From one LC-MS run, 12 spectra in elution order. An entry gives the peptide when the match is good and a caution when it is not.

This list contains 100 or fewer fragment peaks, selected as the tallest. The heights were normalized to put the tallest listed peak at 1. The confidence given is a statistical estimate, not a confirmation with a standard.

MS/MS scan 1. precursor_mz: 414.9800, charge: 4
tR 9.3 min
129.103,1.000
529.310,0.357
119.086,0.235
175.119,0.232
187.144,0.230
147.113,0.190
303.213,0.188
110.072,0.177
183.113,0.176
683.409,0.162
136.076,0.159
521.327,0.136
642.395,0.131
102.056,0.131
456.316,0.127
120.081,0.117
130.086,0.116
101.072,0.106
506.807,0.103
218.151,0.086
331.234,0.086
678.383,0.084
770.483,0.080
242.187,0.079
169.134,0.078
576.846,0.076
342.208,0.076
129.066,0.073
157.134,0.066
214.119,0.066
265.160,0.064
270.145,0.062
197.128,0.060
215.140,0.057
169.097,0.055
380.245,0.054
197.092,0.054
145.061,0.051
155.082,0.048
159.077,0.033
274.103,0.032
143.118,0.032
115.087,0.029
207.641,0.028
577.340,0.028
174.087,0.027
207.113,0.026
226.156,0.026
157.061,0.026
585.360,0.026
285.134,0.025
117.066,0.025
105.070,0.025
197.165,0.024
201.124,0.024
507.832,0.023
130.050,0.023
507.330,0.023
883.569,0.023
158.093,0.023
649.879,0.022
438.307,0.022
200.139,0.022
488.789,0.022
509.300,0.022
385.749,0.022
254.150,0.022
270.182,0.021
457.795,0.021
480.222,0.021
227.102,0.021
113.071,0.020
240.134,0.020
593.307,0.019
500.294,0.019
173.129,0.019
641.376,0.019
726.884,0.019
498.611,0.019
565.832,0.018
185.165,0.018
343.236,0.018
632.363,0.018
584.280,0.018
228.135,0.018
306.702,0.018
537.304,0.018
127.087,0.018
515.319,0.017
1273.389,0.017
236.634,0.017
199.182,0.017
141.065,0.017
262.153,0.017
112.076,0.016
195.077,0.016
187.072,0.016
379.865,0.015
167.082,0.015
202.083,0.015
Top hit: VNSGEQGTLKLPEKR at M+1 (confidence 0.85)
Identified fragments:
y1: 175.12
y2: 303.21
y4: 529.31
y4(2+): 265.16
y5: 642.40
y6: 770.48
y6(2+): 385.75
y7: 883.57
y9(2+): 521.33
y10(2+): 585.36
y11(2+): 649.88
y12(2+): 678.38
b2: 214.12
y1-NH3: 158.09
y10-NH3(2+): 576.85
b2-NH3: 197.09
int. SGE: 274.10
int. TLK: 343.24
int. TLKL: 456.32
imm Q: 101.07
imm E: 102.06

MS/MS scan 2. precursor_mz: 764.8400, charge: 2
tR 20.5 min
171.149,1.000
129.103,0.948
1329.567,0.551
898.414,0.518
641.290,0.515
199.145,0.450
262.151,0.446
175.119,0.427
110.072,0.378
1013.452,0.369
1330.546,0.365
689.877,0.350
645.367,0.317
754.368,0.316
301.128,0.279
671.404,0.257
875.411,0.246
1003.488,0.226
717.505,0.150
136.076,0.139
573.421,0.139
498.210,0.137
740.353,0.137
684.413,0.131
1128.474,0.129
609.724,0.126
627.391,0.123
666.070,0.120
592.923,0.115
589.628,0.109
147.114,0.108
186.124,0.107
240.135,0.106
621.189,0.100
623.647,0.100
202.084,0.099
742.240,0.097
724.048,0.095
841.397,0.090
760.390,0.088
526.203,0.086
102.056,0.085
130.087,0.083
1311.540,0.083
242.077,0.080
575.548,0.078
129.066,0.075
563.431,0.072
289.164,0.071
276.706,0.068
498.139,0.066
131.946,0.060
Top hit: VVSN(deam)DDGSISYESR (confidence 0.95)
Identified fragments:
y1: 175.12
y2: 262.15
y5: 641.29
y6: 754.37
y7: 841.40
y8: 898.41
y9: 1013.45
y10: 1128.47
y12: 1330.55
b2: 199.15
b5-H2O: 498.21
a2: 171.15
imm E: 102.06
imm Y: 136.08

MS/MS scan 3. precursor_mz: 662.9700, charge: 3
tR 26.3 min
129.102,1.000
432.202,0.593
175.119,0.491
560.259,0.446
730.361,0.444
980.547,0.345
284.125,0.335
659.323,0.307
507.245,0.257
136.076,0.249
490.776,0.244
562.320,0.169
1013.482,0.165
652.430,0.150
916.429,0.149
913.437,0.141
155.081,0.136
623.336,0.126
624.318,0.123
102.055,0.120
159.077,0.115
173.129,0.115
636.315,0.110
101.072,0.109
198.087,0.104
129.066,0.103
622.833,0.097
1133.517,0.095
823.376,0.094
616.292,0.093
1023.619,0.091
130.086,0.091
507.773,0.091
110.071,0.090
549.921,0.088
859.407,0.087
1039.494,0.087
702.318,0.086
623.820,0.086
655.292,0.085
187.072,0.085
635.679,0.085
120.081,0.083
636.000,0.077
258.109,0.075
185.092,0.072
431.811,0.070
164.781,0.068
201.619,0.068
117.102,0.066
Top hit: TGTQEVGGQDPGEAVQPC(cam)R at M+1 (confidence 0.90)
Identified fragments:
y1: 175.12
y3: 432.20
y4: 560.26
y5: 659.32
y6: 730.36
y7: 859.41
y8: 916.43
y9: 1013.48
y9(2+): 507.25
b2: 159.08
b6: 616.29
int. GEA: 258.11
int. PGE: 284.13
imm Q: 101.07
imm E: 102.06

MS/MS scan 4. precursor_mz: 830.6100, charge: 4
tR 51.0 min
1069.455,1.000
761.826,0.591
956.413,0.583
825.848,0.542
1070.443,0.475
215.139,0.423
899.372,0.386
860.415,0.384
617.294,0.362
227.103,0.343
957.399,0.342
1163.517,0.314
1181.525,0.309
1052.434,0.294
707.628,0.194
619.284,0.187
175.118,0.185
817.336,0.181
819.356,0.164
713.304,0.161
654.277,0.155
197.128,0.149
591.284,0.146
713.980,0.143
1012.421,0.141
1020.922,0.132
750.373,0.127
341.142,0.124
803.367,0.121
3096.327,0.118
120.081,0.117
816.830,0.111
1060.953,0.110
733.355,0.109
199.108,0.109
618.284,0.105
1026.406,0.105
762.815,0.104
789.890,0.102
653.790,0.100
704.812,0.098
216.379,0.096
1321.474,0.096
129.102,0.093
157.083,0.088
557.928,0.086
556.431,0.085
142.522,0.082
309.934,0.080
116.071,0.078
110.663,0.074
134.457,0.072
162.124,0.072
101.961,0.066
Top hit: ELEQHIQTSDPENFQSEERSDSDVNNDR at M+1 (confidence 0.80) or ELEQHIQ(deam)TSDPENFQSEERSDSDVNNDR (confidence 0.05)
Identified fragments under the best match:
y1: 175.12
y5: 617.29
y7: 819.36
y11(2+): 653.79
y13(2+): 761.83
y14(2+): 825.85
y15(2+): 899.37
y16(2+): 956.41
y17(2+): 1020.92
y18(2+): 1069.46
y18(3+): 713.30
b6: 750.37
b10: 1181.53
b10(2+): 591.28
y14-H2O(2+): 816.83
y14-NH3(2+): 817.34
y17-NH3(2+): 1012.42
y18-NH3(2+): 1060.95
b5-H2O: 619.28
b6-NH3: 733.36
b7-H2O: 860.42
b10-H2O: 1163.52
a2: 215.14
int. PE-CO: 199.11
int. PE: 227.10
int. PEN: 341.14
imm F: 120.08

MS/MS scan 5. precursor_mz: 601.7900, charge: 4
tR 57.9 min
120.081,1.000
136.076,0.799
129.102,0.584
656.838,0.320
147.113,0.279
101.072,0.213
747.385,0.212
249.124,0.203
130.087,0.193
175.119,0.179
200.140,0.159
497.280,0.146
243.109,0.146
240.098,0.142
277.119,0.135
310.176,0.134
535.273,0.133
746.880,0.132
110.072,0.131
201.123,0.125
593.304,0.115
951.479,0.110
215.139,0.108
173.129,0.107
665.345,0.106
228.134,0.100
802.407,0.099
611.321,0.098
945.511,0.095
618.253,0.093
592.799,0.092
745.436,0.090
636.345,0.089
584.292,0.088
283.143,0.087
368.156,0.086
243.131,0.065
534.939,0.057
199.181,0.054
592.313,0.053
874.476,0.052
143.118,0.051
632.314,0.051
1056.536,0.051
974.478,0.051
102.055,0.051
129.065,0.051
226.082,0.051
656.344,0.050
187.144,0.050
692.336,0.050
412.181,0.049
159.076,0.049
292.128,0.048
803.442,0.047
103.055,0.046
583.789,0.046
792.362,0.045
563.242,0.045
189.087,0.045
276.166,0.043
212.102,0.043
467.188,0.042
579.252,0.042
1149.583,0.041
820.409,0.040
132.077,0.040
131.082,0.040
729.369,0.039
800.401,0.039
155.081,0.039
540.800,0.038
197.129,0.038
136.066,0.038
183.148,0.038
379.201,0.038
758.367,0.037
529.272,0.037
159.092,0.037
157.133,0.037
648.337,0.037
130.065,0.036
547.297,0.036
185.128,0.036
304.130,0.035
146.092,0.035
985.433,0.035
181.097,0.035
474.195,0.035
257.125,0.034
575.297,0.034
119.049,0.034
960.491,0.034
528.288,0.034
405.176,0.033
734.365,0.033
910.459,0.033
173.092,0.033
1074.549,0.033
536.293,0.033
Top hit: FEQSASNFYQQQAEGHKLYK at M+1 (confidence 0.90)
Identified fragments:
y1: 147.11
y2: 310.18
y6: 745.44
y7: 874.48
y8: 945.51
y11(2+): 665.35
y12(2+): 746.88
y13(2+): 820.41
b2: 277.12
b3: 405.18
b5: 563.24
y1-H2O: 129.10
y1-NH3: 130.09
y9-NH3: 1056.54
y9-H2O(2+): 528.29
y10-H2O(2+): 592.31
y10-NH3(2+): 592.80
y11-H2O(2+): 656.34
y11-NH3(2+): 656.84
b4-H2O: 474.20
a2: 249.12
int. SA-CO: 131.08
int. SA: 159.08
int. QQ: 257.13
int. YQ: 292.13
imm Q: 101.07
imm E: 102.06
imm H: 110.07
imm F: 120.08
imm Y: 136.08
y10-NH3(2+) M+1: 593.30
y12(2+) M+1: 747.39

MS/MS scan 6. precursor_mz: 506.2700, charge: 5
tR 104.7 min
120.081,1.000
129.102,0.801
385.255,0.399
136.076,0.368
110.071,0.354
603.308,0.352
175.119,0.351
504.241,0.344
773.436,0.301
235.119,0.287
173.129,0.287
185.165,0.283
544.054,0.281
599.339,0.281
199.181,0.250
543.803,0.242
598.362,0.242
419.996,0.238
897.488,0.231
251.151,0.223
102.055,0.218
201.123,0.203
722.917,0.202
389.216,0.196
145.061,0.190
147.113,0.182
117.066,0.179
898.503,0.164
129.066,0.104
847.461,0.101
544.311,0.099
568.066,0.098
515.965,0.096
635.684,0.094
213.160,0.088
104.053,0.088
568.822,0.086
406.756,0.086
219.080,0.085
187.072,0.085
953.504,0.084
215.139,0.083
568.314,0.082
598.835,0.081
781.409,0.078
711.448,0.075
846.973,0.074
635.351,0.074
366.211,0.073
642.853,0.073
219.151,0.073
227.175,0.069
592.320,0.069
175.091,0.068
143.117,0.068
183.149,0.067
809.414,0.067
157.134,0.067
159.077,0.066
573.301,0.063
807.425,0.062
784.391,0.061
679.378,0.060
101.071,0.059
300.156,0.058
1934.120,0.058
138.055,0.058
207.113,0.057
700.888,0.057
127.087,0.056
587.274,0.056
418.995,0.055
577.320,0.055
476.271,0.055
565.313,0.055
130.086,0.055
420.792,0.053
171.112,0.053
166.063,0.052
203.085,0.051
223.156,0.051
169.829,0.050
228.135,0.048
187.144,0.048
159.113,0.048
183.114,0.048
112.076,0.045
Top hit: GSNPHLQTFTFTRVELGEKPLR (confidence 0.90)
Identified fragments:
y1: 175.12
y3: 385.26
y7(2+): 406.76
y12(2+): 722.92
y13(2+): 773.44
y13(3+): 515.97
y14(2+): 846.97
y15(2+): 897.49
b2: 145.06
a2: 117.07
int. ELG: 300.16
imm Q: 101.07
imm E: 102.06
imm H: 110.07
imm F: 120.08

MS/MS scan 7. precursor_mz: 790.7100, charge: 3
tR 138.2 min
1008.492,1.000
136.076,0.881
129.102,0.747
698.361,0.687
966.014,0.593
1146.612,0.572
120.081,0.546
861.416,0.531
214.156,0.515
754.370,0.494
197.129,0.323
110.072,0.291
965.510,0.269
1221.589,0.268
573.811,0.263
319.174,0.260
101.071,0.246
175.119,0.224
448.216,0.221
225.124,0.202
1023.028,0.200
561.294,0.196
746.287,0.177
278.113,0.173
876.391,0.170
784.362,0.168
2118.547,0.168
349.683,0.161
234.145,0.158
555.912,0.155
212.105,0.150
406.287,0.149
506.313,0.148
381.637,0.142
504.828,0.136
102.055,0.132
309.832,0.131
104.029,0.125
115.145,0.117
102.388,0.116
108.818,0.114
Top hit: QLDENYVANTNVFYHIEGSR at M+1 (confidence 0.85)
Identified fragments:
y1: 175.12
y3: 319.17
y4: 448.22
y5: 561.29
y6: 698.36
y6(2+): 349.68
y7: 861.42
y8: 1008.49
y10: 1221.59
y13(2+): 754.37
b2-NH3: 225.12
b6-NH3: 746.29
a1: 101.07
a2: 214.16
parent-H2O(3+): 784.36
int. NY: 278.11
imm E: 102.06
imm H: 110.07
imm F: 120.08
imm Y: 136.08

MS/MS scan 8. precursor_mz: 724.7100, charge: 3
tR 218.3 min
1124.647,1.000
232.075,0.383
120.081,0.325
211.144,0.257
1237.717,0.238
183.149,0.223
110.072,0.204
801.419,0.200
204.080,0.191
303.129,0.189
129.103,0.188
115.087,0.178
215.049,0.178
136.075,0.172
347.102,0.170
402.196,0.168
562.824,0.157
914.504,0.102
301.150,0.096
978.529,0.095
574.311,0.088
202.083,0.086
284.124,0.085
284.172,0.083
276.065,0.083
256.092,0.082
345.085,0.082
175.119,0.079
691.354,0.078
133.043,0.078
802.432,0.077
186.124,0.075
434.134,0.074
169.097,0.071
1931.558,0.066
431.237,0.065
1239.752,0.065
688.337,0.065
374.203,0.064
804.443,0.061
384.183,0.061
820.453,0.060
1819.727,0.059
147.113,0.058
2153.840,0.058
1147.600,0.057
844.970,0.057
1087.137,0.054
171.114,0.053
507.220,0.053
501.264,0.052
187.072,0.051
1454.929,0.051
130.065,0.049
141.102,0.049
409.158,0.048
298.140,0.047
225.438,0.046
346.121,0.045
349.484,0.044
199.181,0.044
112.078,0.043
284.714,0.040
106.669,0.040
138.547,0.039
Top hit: AC(cam)DSVTSNVLPLLLEQFHK at M+1 (confidence 0.55) or AC(cam)DSVTSN(deam)VLPLLLEQFHK (confidence 0.35)
Identified fragments under the best match:
y1: 147.11
y2: 284.17
y3: 431.24
y5: 688.34
y6: 801.42
y7: 914.50
y9: 1124.65
y9(2+): 562.82
y10: 1237.72
b2: 232.08
b3: 347.10
b4: 434.13
y1-H2O: 129.10
a2: 204.08
int. LP-CO: 183.15
int. SN: 202.08
int. LP: 211.14
int. C(cam)D: 276.07
int. SNV: 301.15
int. TSN: 303.13
int. VTSN: 402.20
imm H: 110.07
imm F: 120.08
imm C(cam): 133.04

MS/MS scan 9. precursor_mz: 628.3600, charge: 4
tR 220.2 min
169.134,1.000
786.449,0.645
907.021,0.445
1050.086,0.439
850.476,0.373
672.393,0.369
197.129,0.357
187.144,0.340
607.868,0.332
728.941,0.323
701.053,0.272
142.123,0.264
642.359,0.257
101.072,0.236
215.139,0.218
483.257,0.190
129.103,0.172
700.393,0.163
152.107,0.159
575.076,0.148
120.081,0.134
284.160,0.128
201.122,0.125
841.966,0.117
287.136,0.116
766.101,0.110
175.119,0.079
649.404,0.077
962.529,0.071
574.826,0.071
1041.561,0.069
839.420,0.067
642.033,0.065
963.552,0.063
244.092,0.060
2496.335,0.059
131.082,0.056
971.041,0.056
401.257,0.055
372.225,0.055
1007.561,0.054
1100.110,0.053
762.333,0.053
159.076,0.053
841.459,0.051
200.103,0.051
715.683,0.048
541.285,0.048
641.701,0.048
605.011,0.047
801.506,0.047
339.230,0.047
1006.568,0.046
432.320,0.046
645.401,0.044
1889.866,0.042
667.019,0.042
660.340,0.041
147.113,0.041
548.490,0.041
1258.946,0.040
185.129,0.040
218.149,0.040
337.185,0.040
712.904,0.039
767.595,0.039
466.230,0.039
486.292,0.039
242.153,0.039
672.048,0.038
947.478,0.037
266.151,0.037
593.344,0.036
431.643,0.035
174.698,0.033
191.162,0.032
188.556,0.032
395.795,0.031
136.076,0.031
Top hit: LTPVSAQLQDIEGKIDRFIIPR at M+1 (confidence 0.90)
Identified fragments:
y1: 175.12
y5: 645.40
y6: 801.51
y6(2+): 401.26
y10(2+): 607.87
y11(2+): 672.39
y12(2+): 728.94
y12(3+): 486.29
y13(2+): 786.45
y14(2+): 850.48
y15(2+): 907.02
y15(3+): 605.01
y16(2+): 971.04
y17(2+): 1006.57
y18(2+): 1050.09
y18(3+): 700.39
b2: 215.14
y14-NH3(2+): 841.97
y16-NH3(2+): 962.53
y18-NH3(2+): 1041.56
b2-H2O: 197.13
a2: 187.14
int. SA-CO: 131.08
int. SA: 159.08
int. AQ: 200.10
int. QD: 244.09
int. PVS-H2O: 266.15
int. PVS: 284.16
int. SAQ: 287.14
int. PVSAQ: 483.26
imm Q: 101.07
imm F: 120.08

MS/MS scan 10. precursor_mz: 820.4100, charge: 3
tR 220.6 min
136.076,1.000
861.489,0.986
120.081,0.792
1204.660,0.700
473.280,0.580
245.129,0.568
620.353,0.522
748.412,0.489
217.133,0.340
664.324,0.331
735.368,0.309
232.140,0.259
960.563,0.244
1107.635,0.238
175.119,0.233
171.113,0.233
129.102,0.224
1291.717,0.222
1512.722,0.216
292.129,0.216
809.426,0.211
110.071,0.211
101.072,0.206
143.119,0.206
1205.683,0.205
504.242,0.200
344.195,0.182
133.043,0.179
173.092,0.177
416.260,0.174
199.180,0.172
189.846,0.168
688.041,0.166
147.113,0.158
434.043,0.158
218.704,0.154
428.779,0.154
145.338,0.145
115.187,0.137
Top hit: TAYQSNTVAAC(cam)SPFVLQFLQGR at M+1 (confidence 0.85)
Identified fragments:
y1: 175.12
y2: 232.14
y4: 473.28
y5: 620.35
y6: 748.41
y7: 861.49
y8: 960.56
y9: 1107.64
y11: 1291.72
b2: 173.09
int. VA-CO: 143.12
int. VA: 171.11
int. PF-CO: 217.13
int. PF: 245.13
int. YQ: 292.13
int. PFV: 344.20
imm Q: 101.07
imm F: 120.08
imm C(cam): 133.04
imm Y: 136.08

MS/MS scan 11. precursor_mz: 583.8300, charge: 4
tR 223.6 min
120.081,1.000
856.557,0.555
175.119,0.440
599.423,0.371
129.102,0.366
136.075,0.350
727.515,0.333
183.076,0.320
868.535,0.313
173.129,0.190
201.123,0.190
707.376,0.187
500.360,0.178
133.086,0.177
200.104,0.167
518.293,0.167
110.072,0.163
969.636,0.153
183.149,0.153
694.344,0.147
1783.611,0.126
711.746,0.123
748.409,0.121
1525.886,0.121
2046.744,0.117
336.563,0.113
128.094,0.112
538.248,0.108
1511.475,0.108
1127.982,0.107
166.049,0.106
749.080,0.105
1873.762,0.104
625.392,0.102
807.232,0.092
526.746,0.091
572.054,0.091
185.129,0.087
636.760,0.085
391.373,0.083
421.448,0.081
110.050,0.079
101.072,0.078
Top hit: AQDGSHPLSLQDLIEKVVILR at M+1 (confidence 0.90)
Identified fragments:
y1: 175.12
y4: 500.36
y5: 599.42
y6: 727.52
y7: 856.56
y8: 969.64
y15(2+): 868.54
b2: 200.10
b2-NH3: 183.08
imm Q: 101.07
imm H: 110.07

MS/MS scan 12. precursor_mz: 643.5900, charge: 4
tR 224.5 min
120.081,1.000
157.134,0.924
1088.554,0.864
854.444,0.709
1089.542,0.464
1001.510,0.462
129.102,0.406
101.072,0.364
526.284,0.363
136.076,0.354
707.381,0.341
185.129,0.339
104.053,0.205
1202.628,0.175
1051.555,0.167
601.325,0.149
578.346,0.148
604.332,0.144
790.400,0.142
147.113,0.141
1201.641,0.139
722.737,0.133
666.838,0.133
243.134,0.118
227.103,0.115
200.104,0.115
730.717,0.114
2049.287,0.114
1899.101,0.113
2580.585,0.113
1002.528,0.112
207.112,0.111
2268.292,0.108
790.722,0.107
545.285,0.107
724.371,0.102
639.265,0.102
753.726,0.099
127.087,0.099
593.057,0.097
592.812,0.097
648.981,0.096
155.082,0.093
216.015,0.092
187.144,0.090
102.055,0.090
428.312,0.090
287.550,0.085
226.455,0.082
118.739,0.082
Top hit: LAQAGNEKLELAMLSFFEQFRK at M+1 (confidence 0.55) or LAQAGN(deam)EKLELAMLSFFEQFRK (confidence 0.20) or LAQ(deam)AGNEKLELAMLSFFEQFRK (confidence 0.10)
Identified fragments under the best match:
y1: 147.11
y4: 578.35
y5: 707.38
y6: 854.44
y7: 1001.51
y8: 1088.55
y9: 1201.64
y9(2+): 601.33
y10(2+): 666.84
b2: 185.13
y1-H2O: 129.10
y9-NH3(2+): 592.81
a2: 157.13
int. AQ: 200.10
int. LE: 243.13
imm Q: 101.07
imm E: 102.06
imm M: 104.05
imm F: 120.08

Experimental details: Organism(s): Homo sapiens. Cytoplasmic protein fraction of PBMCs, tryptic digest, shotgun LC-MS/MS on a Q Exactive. Sample details: material: peripheral blood mononuclear cells; treatment: inflammatory stimulation plus dexamethasone; extract: cytoplasmic proteins. Digestion enzyme: trypsin. The experiment used HCD for fragmentation.